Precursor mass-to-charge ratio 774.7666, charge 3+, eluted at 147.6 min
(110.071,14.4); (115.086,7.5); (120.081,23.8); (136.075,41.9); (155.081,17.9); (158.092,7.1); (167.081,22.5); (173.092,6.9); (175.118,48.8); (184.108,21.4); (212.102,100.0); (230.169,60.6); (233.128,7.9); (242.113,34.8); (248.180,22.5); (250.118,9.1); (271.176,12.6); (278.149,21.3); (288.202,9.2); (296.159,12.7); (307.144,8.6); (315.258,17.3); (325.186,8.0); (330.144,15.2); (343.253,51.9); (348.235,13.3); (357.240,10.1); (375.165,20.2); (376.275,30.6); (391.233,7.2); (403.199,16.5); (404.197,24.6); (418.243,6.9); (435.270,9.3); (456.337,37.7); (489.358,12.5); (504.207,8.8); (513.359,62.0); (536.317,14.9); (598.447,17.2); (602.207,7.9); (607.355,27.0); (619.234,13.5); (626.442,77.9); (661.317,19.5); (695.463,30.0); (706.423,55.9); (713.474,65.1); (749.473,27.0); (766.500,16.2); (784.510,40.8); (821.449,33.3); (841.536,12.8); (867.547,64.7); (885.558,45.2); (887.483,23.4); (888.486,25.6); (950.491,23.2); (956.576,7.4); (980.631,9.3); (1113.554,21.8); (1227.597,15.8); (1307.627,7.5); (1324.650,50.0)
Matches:
1. [TMT6plex]-LIGLSATLPNYEDVATFLR [secure, 99%]
Mods: a TMT 6/10/11-plex tag on the N-terminus; Mass error: -2.3 ppm; Matched intensity: 74%; Cleavages seen: 18 of 18; From protein: U5 small nuclear ribonucleoprotein 200 kDa helicase (Snrnp200, Q6P4T2); Location: 648-666; Species: Mus musculus; Precursor neutral mass: 2321.278 Da; Order not fixed by the main ion series: none
Annotated peaks:
y1: 175.118
y2: 288.202
y3: 435.270
y4: 536.317
y5: 607.355
y6: 706.423
y7: 821.449
y8: 950.491
y9: 1113.554
y10: 1227.597
y11: 1324.650
b1: 343.253
b2: 456.337
b3: 513.359
b4: 626.442
b5: 713.474
b6: 784.510
b7: 885.558
y1-17: 158.092
y2-17: 271.176
y3-17: 418.243
y11-17: 1307.627
b5-18: 695.463
b6-18: 766.500
b7-18: 867.547
b8-18: 980.631
a1: 315.258
a4: 598.447
internal AT-18: 155.081
internal AT: 173.092
internal PN-28: 184.108
internal PN: 212.102
internal LPN: 325.186
internal PNY: 375.165
internal PNYE: 504.207
internal PNYED: 619.234
imm F: 120.081
imm Y: 136.075
whole tag: 230.169

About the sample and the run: Sampled organism(s): Mus musculus. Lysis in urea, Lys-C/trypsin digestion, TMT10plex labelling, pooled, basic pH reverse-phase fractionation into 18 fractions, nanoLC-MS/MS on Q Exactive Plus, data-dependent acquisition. Sample details: material: primary lung fibroblasts; tmt channels: control, hypoosmotic, hyperosmotic, low temperature, high temperature (duplicates) mixed in one run. Proteins were digested with trypsin. The fragments were produced by HCD.